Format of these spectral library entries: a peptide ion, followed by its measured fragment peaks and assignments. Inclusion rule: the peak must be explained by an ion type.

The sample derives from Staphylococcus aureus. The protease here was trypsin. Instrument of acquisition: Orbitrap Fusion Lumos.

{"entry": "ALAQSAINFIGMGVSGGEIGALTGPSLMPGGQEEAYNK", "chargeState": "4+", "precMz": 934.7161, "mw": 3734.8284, "mzs": [120.08, 129.10, 157.13, 185.13, 261.16, 298.18, 331.12, 340.16, 343.20, 384.22, 424.22, 469.21, 471.26, 495.26, 542.29, 598.25, 624.30, 655.38, 769.42, 899.46, 916.49, 938.42, 995.44, 1012.54, 1074.49, 1075.47, 1086.59, 1092.50, 1217.64, 1223.54, 1274.66, 1336.62, 1373.71, 1520.71, 1577.73, 1678.77], "intensities": [2, 1, 1, 3, 2, 2, 2, 2, 1, 1, 2, 2, 2, 3, 4, 3, 3, 4, 3, 4, 13, 3, 4, 2, 2, 5, 9, 100, 2, 17, 4, 3, 2, 11, 13, 8], "label": ["imm F", "y1-H2O", "a2", "b2", "y2", "PSL internal", "SGGE internal", "PGGQ internal", "GALT internal", "b4", "y3", "PGGQE internal", "b5", "y4", "b6", "PGGQEE internal", "y5", "b7", "b8", "b9-NH3", "b9", "y8", "y9", "b10-NH3", "y10-H2O", "y10-NH3", "b11", "y10", "b12", "y11", "b13", "y12", "b14", "y14", "y15", "y16"]}
Confidence in the match: confident, 99%

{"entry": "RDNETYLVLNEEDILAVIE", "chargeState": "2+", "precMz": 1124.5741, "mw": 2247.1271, "mzs": [136.08, 171.11, 185.13, 185.16, 200.14, 213.16, 227.18, 228.13, 244.09, 261.14, 284.19, 373.14, 413.24, 488.16, 552.78, 616.27, 779.33, 796.37, 864.42, 892.42, 963.49, 974.46, 991.48, 1076.57, 1104.57, 1218.62, 1347.65, 1591.72, 1704.81, 1888.93], "intensities": [4, 3, 2, 5, 2, 4, 3, 6, 5, 7, 4, 3, 3, 12, 4, 7, 16, 7, 7, 36, 19, 4, 100, 8, 52, 20, 20, 77, 9, 7], "label": ["imm Y", "AV internal", "LA internal", "LV-CO internal", "LN-CO internal", "LV internal", "IL internal", "LN internal", "NE internal", "y2", "LAV internal", "NEE internal", "y4-H2O", "NEED internal", "b9^2+", "b5", "b6", "b13^2+", "a7", "b7", "a8", "b8-NH3", "b8", "a9", "b9", "b10", "b11", "b13", "b14", "b16"]}
Confidence in the match: confident, 99%

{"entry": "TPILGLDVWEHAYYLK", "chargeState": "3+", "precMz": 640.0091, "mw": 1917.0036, "mzs": [129.10, 130.09, 136.08, 147.11, 159.09, 171.11, 199.11, 260.20, 286.14, 312.19, 385.21, 399.22, 555.27, 586.33, 794.42, 923.45, 1109.54, 1323.63, 1493.74], "intensities": [23, 11, 55, 33, 18, 28, 22, 19, 25, 24, 14, 14, 15, 16, 28, 35, 70, 19, 100], "label": ["y1-H2O", "y1-NH3", "imm Y", "y1", "imm W", "a2", "b2", "y2", "GLD internal", "b3", "GLDV internal", "LGLD internal", "y8^2+", "y4", "y6", "y7", "y8", "y10", "y12"]}
Confidence in the match: confident, 99%